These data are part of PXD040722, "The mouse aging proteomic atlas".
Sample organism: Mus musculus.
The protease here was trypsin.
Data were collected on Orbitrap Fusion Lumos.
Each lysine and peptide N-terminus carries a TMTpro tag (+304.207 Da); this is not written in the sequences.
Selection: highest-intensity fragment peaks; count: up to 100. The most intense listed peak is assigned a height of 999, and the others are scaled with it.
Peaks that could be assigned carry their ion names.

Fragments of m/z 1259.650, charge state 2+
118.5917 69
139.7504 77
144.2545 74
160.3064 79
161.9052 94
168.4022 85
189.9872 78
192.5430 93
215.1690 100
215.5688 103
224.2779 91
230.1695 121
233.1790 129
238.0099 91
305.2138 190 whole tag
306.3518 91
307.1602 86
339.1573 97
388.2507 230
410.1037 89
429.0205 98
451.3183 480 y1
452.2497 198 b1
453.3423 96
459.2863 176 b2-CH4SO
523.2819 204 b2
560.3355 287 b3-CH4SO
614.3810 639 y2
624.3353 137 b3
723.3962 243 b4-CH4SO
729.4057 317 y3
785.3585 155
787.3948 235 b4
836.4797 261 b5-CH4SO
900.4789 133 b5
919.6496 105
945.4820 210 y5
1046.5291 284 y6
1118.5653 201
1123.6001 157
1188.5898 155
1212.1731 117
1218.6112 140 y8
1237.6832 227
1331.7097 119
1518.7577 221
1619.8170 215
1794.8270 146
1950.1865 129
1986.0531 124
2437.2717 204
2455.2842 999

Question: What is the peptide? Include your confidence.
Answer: M(+15.99)ATYLTGELTATSEDYK [0.99]

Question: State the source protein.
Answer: Biogenesis of lysosome-related organelles complex 1 subunit 2 (Bloc1s2, Q9CWG9), residues 49 to 65.

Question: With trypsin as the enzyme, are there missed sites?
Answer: No missed cleavages.

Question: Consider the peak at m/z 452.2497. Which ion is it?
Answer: m/z 452.2497: b1, the first residue (M), charge 1+.

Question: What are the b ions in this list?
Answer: b1, b2, b3, b4 and b5.